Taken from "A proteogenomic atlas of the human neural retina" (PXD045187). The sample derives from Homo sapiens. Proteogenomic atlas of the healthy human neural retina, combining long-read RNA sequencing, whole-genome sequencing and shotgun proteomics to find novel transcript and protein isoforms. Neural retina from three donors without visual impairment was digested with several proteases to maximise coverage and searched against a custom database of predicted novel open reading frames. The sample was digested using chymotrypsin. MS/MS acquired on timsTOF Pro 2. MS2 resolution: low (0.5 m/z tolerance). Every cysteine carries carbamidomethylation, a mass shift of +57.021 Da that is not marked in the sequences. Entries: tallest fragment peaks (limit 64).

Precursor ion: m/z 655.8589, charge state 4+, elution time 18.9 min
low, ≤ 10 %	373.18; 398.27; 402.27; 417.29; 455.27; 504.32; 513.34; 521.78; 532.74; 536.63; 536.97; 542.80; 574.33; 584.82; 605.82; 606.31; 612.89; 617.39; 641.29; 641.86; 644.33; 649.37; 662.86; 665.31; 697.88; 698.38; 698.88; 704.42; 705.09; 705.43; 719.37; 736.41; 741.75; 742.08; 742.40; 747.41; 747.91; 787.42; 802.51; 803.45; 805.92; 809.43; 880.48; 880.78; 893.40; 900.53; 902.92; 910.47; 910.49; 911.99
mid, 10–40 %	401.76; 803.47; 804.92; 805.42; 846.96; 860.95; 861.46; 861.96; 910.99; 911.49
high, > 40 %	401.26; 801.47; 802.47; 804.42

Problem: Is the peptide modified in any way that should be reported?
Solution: No, there is none to report.

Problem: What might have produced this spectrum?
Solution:
* NVLAPKGASGTREDPNLVPSISNKR, probability 99%

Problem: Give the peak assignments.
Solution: {"801.47": "y7", "804.42": "b16++", "401.26": "y7++", "910.99": "b18++", "860.95": "b17++", "504.32": "y4", "398.27": "b4", "698.88": "b14++", "704.42": "y6", "900.53": "y8", "617.39": "y5", "417.29": "y3"}